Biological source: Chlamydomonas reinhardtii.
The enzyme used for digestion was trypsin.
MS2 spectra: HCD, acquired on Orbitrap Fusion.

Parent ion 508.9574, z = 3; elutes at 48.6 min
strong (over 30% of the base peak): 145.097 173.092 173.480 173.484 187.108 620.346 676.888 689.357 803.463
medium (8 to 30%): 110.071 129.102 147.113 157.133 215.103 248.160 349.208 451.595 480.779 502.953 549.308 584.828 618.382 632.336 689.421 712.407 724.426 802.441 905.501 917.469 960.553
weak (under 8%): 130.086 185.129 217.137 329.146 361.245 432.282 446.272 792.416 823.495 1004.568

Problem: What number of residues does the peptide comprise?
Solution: The peptide is 14 residues long.

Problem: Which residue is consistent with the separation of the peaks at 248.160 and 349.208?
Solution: Between the peaks lies a gap of 101.048, matching threonine (T), for which the residue mass is 101.048.

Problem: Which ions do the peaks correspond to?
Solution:
110.07  imm H
129.10  y1-H2O
130.09  y1-NH3
145.10  a2
147.11  y1
157.13  internal AL-CO
173.09  b2
185.13  internal AL
248.16  y2
349.21  y3
451.60  y12+++
480.78  y8++
502.95  p-H2O+++
549.31  y9++
584.83  y10++
620.35  y11++
676.89  y12++
712.41  y13++
724.43  y6
823.50  y7
960.55  y8

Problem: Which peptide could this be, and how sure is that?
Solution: TALAAHHVYIVTTK (secure)
Apparently also in the isolation window: DVNASVATIK/2 at m/z 509.28, with b2 215.10, b3 329.15, y3 361.25, y4 432.28, y6 618.38, y7 689.42, y8 803.46